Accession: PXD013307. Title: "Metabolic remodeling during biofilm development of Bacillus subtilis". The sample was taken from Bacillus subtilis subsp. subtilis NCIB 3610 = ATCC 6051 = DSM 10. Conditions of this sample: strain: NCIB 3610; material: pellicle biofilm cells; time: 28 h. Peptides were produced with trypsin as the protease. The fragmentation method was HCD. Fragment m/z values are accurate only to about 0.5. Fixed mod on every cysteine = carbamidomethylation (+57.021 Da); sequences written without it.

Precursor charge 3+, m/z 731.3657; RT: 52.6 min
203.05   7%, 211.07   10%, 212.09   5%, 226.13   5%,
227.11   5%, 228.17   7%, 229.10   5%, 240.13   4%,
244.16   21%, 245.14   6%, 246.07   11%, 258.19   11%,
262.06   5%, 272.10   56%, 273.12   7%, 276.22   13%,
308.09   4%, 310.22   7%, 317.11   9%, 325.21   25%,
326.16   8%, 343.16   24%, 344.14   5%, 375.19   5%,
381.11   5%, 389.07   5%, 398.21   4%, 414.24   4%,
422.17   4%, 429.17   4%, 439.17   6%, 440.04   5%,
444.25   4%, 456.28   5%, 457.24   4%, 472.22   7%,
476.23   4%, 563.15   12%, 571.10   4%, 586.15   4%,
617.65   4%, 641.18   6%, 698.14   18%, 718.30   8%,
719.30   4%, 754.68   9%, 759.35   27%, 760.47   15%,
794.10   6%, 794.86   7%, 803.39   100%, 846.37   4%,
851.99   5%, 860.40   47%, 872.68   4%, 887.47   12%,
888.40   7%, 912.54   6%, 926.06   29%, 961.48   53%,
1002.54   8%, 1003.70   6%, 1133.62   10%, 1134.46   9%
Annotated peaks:
- 276.22: y2 +EK
- 476.23: y4 +SI
- 563.15: y5 +S
- 759.35: y7 +PV
- 887.47: y8 +K
- 444.25: y8(2+)
- 1002.54: y9 +D
- 1133.62: y10 +M
- 698.14: y12(2+) +NF
- 754.68: y13(2+) +L
- 803.39: y14(2+) +P
- 860.40: y15(2+) +N
- 961.48: y17(2+) +AM
- 272.10: b3 +DGV
- 343.16: b4 +A
- 912.54: b9
- 258.19: y2-18
- 325.21: b4-18
- 244.16: a3
- 760.47: y7 isotope
- 888.40: y8 isotope
- 1003.70: y9 isotope
- 1134.46: y10 isotope
Shortlist:
  DGVAMNPLNFMDKPVSSIEK 99%
Modifications: none; Intensity explained: 66%; Bond coverage: 14 of 19; From protein: Stage II sporulation protein Q (spoIIQ, P71044); Residues: 210-229; Organism: Bacillus subtilis; Precursor neutral mass: 2191.075 Da; Residues the ladder does not order: D1-V3, P14-V15, S17-I18, E19-K20